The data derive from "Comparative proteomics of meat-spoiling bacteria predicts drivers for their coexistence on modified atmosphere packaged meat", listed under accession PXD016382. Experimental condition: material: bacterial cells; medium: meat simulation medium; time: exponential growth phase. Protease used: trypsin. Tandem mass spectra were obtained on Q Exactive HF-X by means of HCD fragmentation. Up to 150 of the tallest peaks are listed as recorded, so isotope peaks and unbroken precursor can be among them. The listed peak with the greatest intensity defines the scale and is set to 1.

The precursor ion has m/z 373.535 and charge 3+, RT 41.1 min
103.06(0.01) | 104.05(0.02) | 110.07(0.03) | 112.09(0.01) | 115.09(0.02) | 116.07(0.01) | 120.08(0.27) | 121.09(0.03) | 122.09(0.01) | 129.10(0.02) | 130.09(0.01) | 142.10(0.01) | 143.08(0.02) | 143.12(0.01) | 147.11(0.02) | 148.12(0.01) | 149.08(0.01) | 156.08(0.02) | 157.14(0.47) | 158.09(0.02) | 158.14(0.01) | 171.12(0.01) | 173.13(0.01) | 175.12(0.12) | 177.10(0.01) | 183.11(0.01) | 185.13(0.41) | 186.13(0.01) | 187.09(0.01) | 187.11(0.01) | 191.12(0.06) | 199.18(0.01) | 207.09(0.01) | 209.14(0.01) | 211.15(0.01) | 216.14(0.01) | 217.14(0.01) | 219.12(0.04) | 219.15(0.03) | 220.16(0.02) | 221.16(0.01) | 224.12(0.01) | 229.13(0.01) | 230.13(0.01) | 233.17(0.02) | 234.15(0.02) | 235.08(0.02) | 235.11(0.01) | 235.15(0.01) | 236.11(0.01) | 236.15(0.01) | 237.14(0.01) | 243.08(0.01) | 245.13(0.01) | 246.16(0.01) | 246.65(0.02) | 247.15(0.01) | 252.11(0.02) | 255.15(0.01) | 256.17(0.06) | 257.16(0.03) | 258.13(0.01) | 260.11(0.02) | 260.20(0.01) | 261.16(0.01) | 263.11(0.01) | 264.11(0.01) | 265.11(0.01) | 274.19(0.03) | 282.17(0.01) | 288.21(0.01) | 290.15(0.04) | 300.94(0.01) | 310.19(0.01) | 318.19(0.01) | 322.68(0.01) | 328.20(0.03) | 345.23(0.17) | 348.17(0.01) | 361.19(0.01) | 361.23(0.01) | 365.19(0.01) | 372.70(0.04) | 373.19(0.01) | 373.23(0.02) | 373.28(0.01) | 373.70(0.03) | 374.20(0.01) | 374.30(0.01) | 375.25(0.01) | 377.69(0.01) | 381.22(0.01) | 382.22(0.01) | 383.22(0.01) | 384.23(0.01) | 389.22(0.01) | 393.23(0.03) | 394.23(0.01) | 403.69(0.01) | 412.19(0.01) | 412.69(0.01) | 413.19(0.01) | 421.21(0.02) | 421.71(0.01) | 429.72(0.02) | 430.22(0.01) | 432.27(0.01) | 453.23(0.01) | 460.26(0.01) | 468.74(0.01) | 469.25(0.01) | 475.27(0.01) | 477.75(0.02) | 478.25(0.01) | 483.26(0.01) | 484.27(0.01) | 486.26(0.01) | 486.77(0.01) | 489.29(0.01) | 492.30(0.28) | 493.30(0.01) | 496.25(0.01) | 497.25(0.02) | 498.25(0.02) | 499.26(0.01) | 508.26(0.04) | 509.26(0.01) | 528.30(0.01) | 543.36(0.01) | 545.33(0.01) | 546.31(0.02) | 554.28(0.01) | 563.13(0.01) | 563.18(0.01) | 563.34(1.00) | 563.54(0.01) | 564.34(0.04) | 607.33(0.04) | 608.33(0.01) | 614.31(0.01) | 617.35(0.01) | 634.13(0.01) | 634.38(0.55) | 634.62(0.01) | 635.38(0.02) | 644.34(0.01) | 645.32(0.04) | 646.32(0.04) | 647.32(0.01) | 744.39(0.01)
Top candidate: FLNHVDFAR
Probability: 90%
PTMs: none
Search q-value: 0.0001
Protein match: Histidine phosphatase family protein (C122C_1798, A0A9Q3XVZ7)
Residues: 43-51
Taxon: Leuconostoc gasicomitatum
Measured neutral mass: 1117.583 Da
What each peak is:
m/z 110.07: immonium H
m/z 112.09: immonium R-NH3
m/z 120.08: immonium F
m/z 121.09: immonium F 13C
m/z 122.09: immonium F 13C2
m/z 158.09: y(1)-NH3
m/z 175.12: y(1)
m/z 229.13: y(2)-NH3
m/z 233.17: a(2)
m/z 246.16: y(2)
m/z 261.16: b(2)
m/z 393.23: y(3)
m/z 394.23: y(3) 13C
m/z 421.21: y(7)-NH3 2+
m/z 421.71: y(7)-NH3 2+ 13C
m/z 429.72: y(7) 2+
m/z 430.22: y(7) 2+ 13C
m/z 477.75: y(8)-NH3 2+
m/z 478.25: y(8)-NH3 2+ 13C
m/z 486.26: y(8) 2+
m/z 508.26: y(4)
m/z 509.26: y(4) 13C
m/z 607.33: y(5)
m/z 608.33: y(5) 13C
m/z 744.39: y(6)